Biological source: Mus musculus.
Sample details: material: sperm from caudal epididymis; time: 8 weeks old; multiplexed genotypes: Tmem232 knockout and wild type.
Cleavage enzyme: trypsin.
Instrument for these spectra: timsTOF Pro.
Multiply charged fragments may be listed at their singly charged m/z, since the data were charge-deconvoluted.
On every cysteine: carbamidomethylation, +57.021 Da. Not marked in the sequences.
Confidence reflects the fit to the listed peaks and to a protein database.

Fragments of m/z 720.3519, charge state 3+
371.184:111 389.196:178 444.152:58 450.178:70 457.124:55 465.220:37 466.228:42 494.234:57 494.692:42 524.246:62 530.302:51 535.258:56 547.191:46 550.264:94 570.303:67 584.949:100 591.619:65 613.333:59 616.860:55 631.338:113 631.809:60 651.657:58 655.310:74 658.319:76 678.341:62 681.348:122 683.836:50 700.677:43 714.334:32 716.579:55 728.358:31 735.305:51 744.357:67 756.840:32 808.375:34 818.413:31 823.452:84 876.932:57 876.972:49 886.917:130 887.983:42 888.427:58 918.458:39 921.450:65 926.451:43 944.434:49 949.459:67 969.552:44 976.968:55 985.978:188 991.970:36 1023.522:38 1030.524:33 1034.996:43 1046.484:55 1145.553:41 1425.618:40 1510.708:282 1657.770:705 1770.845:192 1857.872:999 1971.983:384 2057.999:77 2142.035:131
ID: TSISLFMAYVHTTVNEMSK [99%]
PTMs: none
Calculated mass: 2158.0439 Da
Explained intensity: 50%
Backbone bonds with an ion: 10 of 18
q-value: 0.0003
From protein: Dynein axonemal heavy chain 17 (Dnah17, Q69Z23)
Location: 2969-2987
Order not fixed by the main ion series: M7-Y9, H11-T12, T13-N15, E16-K19
Peak labels: 371.184 -> b4-H2O, 389.196 -> b4, 494.234 -> y4, 631.338 -> b6-H2O, 714.334 -> precursor-H2O+++, 808.375 -> y7, 876.932 -> y15-H2O++, 976.968 -> y17-H2O++, 985.978 -> y17++, 1046.484 -> y9, 1145.553 -> y10, 1510.708 -> y13, 1657.770 -> y14, 1770.845 -> y15, 1857.872 -> y16, 2057.999 -> y18